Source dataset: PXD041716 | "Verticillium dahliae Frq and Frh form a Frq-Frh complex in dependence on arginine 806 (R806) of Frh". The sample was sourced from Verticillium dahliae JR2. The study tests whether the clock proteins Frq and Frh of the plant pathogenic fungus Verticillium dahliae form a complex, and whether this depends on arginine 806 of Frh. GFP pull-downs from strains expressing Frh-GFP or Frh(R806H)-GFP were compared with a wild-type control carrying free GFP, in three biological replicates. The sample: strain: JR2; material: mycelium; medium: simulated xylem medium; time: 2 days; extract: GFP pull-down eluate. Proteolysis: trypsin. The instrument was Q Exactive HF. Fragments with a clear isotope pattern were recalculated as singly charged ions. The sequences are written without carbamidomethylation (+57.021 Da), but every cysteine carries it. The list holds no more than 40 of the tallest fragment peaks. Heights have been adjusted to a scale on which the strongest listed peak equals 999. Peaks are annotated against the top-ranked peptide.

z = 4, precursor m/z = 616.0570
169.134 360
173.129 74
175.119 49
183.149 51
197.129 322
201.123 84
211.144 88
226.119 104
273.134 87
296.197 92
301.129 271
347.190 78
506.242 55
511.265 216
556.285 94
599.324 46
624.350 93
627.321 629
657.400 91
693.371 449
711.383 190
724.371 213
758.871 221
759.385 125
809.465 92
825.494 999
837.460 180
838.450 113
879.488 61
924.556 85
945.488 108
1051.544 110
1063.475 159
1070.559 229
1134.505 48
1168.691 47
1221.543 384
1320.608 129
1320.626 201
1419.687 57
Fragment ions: a2 at 273.134 | int. PVV at 296.197 | b2 at 301.129 | b6-H2O++ at 347.190 | y14+++ at 506.242 | b4 at 511.265 | b5 at 624.350 | b6-H2O at 693.371 | b6 at 711.383 | y14++ at 758.871 | b8 at 945.488 | y9 at 1063.475 | y10 at 1134.505 | y11 at 1221.543 | y12 at 1320.626 | y13 at 1419.687
Sequences that fit:
  HYPLISYAPVVSASNSQHESFK (confidence 90%)
Precursor error: -3.4 ppm
Bond coverage: 10 of 21
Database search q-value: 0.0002
Protein: Tubulin alpha chain (BJF96_g7765, A0A2J8CQZ0)
Organism: Verticillium dahliae
Neutral mass: 2460.199 Da
Termini: one end was not made by the enzyme